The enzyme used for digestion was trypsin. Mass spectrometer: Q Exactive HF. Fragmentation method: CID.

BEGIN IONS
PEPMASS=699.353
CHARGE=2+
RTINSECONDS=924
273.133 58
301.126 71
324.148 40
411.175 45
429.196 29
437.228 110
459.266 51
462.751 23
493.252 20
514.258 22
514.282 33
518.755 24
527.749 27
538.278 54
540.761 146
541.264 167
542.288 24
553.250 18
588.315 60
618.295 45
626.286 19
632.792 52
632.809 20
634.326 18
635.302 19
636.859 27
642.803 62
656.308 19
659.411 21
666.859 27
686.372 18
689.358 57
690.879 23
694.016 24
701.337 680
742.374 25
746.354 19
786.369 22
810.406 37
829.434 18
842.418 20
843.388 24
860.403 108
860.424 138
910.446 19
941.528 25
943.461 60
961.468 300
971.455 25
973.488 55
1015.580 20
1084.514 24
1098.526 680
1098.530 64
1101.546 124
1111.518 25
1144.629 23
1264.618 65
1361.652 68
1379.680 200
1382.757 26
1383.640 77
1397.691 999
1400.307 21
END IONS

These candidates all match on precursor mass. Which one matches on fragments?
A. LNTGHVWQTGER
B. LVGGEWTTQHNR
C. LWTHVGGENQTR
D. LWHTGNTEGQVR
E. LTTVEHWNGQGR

The answer is D. b and y ions matched in the spectrum: 1 for A, 1 for B, 4 for C, 9 for D and 1 for E.

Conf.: almost certain, 99%
Fragment ions: y4 at 459.266 | y5 at 588.315 | y6 at 689.358 | y8 at 860.424 | y9 at 961.468 | y10 at 1098.530 | y11(2+) at 642.803 | b3 at 437.228 | b4 at 538.278 | y7-NH3 at 786.369 | y8-H2O at 842.418 | y8-NH3 at 843.388 | y9-H2O at 943.461 | y10-H2O(2+) at 540.761 | y10-NH3(2+) at 541.264 | parent at 1397.691